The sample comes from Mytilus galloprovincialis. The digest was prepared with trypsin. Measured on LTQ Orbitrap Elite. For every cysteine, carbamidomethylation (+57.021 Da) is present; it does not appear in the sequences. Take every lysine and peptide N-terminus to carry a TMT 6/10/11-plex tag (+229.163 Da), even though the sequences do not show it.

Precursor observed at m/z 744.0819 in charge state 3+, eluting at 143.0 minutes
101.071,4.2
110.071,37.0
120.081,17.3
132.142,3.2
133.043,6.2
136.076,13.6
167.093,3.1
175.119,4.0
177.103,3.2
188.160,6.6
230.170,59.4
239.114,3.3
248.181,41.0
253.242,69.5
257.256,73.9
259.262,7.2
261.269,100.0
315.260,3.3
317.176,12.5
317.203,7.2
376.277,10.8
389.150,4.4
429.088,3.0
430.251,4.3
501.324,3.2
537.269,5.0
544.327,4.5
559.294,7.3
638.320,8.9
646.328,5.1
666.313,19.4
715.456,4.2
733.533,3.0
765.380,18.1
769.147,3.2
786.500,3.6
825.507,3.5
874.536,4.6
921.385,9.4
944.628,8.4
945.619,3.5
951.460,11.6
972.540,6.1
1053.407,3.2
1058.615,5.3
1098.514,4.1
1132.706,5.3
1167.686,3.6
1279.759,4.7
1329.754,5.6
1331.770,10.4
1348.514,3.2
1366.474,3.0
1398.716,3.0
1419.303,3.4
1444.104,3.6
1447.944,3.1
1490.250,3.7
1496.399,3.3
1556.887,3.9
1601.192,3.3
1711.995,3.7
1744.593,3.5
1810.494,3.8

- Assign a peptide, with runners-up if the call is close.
  FCEVWFTSPNKK (prob. 99%)

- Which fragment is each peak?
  {"120.08": "F immonium", "133.04": "C(cam) immonium", "230.17": "tag ion", "376.28": "y1", "537.27": "b2", "638.32": "a3", "666.31": "b3", "733.53": "y2", "765.38": "b4", "944.63": "y4", "951.46": "b5", "1132.71": "y6"}

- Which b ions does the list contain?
  b2, b3, b4 and b5.

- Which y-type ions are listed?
  y1, y2, y4 and y6.

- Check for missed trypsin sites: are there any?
  No cut occurred after K11, so the count is 1.